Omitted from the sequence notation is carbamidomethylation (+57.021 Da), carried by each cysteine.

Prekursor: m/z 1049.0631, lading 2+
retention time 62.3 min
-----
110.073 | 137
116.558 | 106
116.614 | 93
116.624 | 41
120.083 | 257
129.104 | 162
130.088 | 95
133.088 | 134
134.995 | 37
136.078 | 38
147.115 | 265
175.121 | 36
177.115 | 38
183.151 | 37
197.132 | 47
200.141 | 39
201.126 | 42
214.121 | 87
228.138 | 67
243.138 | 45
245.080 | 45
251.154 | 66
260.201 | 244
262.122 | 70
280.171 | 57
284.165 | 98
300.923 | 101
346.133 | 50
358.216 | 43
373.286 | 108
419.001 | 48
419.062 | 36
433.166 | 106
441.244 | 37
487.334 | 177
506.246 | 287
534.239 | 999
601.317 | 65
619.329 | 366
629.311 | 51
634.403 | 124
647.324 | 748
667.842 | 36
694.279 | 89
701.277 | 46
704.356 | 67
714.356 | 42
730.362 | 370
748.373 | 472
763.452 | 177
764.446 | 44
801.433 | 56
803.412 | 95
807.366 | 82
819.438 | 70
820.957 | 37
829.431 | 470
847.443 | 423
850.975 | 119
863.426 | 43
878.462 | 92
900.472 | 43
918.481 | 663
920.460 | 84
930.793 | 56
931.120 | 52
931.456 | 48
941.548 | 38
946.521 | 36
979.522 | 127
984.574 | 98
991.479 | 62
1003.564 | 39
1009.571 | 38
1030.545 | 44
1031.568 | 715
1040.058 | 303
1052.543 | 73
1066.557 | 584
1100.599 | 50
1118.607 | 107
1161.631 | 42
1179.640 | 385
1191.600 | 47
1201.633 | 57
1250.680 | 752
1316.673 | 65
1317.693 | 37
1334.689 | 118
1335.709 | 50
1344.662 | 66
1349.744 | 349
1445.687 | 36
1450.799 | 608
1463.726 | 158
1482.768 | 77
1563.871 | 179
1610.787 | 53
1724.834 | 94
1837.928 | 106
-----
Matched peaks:
y1 +K 147.115
y2 +I 260.201
y3 +L 373.286
y4 +N 487.334
y5 +F 634.403
y6 +E 763.452
y8 +TD 979.522
y9 +S 1066.557
y10 +I 1179.640
y11 +A 1250.680
y12 +V 1349.744
y13 +T 1450.799
y14 +L 1563.871
y15 2+ +H 850.975
b5 534.239
b6 +L 647.324
b7 +T 748.373
b8 +V 847.443
b9 +A 918.481
b10 +I 1031.568
b11 +S 1118.607
b13 +TD 1334.689
b13 2+ 667.842
b14 +E 1463.726
b15 +F 1610.787
b16 +N 1724.834
b17 +L 1837.928
y1-H2O 129.104
y1-NH3 130.088
y10-H2O 1161.631
b6-H2O 629.311
b7-H2O 730.362
b8-H2O 829.431
b9-H2O 900.472
b11-H2O 1100.599
b12-H2O 1201.633
b12-H2O 2+ 601.317
b13-H2O 1316.673
a2 197.132
a5 506.246
a6 619.329
precursor-H2O 2+ 1040.058
int NL-CO 200.141
int TV 201.126
int NL 228.138
int DE 245.080
int HL 251.154
int FN 262.122
int STDE 433.166
H immonium 110.073
F immonium 120.083
Candidates, best first:
* (pyro)-QLGDHLTVAISTDEFNLIK	99%
Monoisotopic mass: 2096.0790 Da; Mass error: +15.6 ppm; From protein: Glycerol-3-phosphate cytidylyltransferase (tagD, A0A1D2L505); Taxon: Brochothrix thermosphacta; Order not fixed by the main ion series: Q1-D4, T12-D13

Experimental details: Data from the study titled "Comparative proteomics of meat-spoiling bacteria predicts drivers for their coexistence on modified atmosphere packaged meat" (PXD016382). Sample details: material: bacterial cells; medium: meat simulation medium; time: exponential growth phase. The proteins had been digested by trypsin. Acquisition: HCD on Q Exactive HF-X.